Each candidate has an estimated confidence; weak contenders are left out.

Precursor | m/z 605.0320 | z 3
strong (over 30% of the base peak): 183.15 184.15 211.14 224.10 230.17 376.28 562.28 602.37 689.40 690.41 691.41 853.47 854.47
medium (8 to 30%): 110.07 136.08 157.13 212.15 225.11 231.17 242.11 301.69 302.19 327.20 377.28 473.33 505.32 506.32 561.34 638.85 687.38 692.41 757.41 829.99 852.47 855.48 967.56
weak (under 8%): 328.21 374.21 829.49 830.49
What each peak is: imm. Y 136.08, y3^2 301.69, y1 376.28, y5^2 562.28, y3 602.37, b4 854.47, b4+i 855.48
Proposed peptide: (+229.16)-FAY(+79.97)YK(+229.16)LLK(+229.16)
Confidence in the match: medium, 75%
Other possibilities: something else [very low, 25%]

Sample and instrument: The specimen is from Mus musculus. The study examines signaling changes underlying beta-cell dysfunction in obese diabetic db/db mice and their recovery toward a normal phenotype when moved from a hyperglycemic to a euglycemic environment. Pancreatic islets from db/db and wild-type mice were profiled by TMT-based quantitative phosphoproteomics and sialylated N-glycopeptide proteomics. Islet proteins digested, TMT labeled, sequential TiO2 enrichment of phosphopeptides and formerly sialylated N-linked glycopeptides; LC-MS/MS on Orbitrap Fusion Lumos and Q Exactive HF. The sample: strain: C57BL/6J; material: pancreatic islets. Expect fragment mass errors of up to 0.5 m/z.